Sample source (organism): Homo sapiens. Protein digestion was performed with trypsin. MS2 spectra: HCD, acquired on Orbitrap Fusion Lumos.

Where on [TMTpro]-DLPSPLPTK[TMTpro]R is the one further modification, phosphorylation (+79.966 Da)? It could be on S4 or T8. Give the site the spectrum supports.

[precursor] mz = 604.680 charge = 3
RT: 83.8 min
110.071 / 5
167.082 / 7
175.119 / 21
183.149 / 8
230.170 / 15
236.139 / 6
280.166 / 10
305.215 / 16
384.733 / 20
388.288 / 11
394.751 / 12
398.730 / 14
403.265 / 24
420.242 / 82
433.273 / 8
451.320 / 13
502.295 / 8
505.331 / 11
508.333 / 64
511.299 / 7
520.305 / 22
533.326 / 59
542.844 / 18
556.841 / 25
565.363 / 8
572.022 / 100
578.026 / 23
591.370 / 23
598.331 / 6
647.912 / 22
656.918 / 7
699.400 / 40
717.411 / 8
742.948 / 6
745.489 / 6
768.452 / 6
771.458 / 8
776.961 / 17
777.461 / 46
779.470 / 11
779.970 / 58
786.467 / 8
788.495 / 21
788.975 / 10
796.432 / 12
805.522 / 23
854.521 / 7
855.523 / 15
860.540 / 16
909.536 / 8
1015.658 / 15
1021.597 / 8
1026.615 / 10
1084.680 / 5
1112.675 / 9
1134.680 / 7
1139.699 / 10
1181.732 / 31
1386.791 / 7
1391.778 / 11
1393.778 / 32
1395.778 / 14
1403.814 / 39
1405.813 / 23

Assigned site S4: [TMTpro]-DLPS[Phospho]PLPTK[TMTpro]R. What is seen for y4^2 at 403.265, y6^2 at 508.333 and y4 at 805.522 fits S4 and does not fit T8.

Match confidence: confident
Labelled peaks:
- y1, 175.119
- y4, 805.522
- y4^2, 403.265
- y6, 1015.658
- y6^2, 508.333
- b1, 420.242
- b2, 533.326
- y4-17, 788.495
- y4-17^2, 394.751
- y7-98, 1084.680
- y7-98^2, 542.844
- y8-98, 1181.732
- y8-98^2, 591.370
- y9-98^2, 647.912
- b4-98, 699.400
- b6-98, 909.536
- a2, 505.331
- precursor-98^3, 572.022
- tag ion, 305.215